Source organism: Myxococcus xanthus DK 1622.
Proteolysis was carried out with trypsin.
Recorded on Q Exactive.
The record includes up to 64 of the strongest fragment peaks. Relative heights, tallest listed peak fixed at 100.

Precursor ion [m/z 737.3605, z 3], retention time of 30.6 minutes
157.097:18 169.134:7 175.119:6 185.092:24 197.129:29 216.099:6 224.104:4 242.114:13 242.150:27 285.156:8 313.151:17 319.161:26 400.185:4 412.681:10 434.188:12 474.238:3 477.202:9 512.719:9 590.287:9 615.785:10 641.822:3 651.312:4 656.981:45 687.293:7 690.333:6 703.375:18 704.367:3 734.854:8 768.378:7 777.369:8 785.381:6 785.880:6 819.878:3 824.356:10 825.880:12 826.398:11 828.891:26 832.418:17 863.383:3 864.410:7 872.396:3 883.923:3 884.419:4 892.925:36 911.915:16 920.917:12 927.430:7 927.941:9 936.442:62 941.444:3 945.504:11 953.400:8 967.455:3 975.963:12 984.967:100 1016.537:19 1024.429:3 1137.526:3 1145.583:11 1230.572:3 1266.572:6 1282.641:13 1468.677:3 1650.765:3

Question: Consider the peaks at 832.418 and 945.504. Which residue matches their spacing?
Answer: Peak-to-peak difference 113.086; matches leucine or isoleucine (L/I), residue mass 113.084.

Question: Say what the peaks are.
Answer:
157.10: int PS-CO
169.13: int VP-CO
185.09: int PS
197.13: int VP
216.10: int SGA
224.10: int PSG-H2O
242.11: int PSG
242.15: b3
313.15: int PSGA
319.16: y3
400.19: int PSGAS
434.19: y4
590.29: y5
641.82: y11²⁺
656.98: y19³⁺
703.38: y6
734.85: y13²⁺
785.38: y14²⁺
785.88: y14²⁺ iso1
828.89: y15²⁺
832.42: y7
864.41: y16²⁺
883.92: y17-H2O²⁺
884.42: y17-NH3²⁺
892.93: y17²⁺
927.43: y18-H2O²⁺
936.44: y18²⁺
945.50: y8
975.96: y19-H2O²⁺
984.97: y19²⁺
1016.54: y9
1145.58: y10
1282.64: y11

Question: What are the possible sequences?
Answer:
1. AAVPSGASTGEHEAIELRDGDK (0.99)